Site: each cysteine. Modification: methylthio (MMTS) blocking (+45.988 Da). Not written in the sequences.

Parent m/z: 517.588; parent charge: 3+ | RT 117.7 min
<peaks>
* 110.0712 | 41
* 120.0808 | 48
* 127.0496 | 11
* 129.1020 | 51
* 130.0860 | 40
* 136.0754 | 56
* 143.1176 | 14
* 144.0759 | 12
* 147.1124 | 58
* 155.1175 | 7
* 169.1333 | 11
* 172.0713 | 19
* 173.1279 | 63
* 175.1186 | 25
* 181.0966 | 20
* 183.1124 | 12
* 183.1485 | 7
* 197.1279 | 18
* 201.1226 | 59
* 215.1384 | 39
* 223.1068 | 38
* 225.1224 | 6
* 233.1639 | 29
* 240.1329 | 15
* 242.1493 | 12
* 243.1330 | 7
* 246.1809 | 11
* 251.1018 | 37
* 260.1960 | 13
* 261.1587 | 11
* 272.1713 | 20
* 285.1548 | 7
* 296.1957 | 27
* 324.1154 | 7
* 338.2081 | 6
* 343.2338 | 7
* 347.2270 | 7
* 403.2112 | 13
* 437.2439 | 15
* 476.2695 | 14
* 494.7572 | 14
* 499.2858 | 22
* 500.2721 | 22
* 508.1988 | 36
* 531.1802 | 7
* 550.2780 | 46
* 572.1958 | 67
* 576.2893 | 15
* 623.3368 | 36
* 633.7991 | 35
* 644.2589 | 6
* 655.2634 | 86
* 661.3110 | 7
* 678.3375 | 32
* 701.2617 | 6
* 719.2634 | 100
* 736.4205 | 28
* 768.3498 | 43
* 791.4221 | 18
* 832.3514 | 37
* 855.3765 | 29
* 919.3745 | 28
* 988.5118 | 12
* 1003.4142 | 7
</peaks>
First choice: NGLDYDHLFETVK - 0.99
Modifications: none | Molecular formula: C70H103N17O23 | Calculated monoisotopic mass: 1549.7413 Da | Intensity explained: 32% | Bonds covered: 11 of 12 | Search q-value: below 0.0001 | Protein: Cullin-8 (RTT101, P47050) | Observed mass: 1549.742 Da | Residues the ladder does not order: N1-G2
Marked peaks: 110.0712: imm(H), 120.0808: imm(F), 129.1020: y1-H2O+, 130.0860: y1-NH3+, 136.0754: imm(Y), 144.0759: a2+, 147.1124: y1+, 172.0713: b2+, 246.1809: y2+, 285.1548: b3+, 347.2270: y3+, 437.2439: y7++, 476.2695: y4+, 494.7572: y8++, 531.1802: internal DYDH, 576.2893: y9++, 623.3368: y5+, 633.7991: y10++, 736.4205: y6+, 988.5118: y8+
Probable second peptide in the scan: LSIFTM[Oxidation]CR, charge 2, m/z 516.74; its peaks: 175.1186: y1+, 201.1226: b2+, 324.1154: y2+, 572.1958: y4+, 719.2634: y5+, 832.3514: y6+, 919.3745: y7+

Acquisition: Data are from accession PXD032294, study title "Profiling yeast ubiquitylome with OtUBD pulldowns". Species of origin: Saccharomyces cerevisiae. Sample conditions: material: whole cell lysate, affinity pulldown eluate; medium: YPD; time: mid-exponential phase. Protease: trypsin. Which instrument? Q Exactive.